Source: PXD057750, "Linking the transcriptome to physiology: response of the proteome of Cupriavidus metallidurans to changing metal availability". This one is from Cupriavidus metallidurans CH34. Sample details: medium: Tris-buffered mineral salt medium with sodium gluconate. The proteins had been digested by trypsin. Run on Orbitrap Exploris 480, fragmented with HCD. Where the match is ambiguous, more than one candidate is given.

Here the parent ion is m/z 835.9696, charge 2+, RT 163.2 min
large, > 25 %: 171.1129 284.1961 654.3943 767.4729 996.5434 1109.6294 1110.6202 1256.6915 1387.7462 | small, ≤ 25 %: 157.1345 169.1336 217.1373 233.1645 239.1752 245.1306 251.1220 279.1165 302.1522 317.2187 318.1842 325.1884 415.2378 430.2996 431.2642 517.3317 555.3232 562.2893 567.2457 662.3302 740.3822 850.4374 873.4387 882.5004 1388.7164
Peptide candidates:
* GLLMFINDIHSLGLK - 99%
PTMs: none; Calculated monoisotopic mass: 1669.9225 Da; Share of listed intensity explained: 71%; Backbone bonds with an ion: 11 of 14; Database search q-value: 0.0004
Fragment matches:
171.1129: b2+
217.1373: internal LM-CO
245.1306: internal LM
251.1220: internal MF-CO
279.1165: internal MF
284.1961: b3+
317.2187: y3+
415.2378: b4+
430.2996: y4+
517.3317: y5+
555.3232: y10++
654.3943: y6+
767.4729: y7+
882.5004: y8+
996.5434: y9+
1109.6294: y10+
1256.6915: y11+
1387.7462: y12+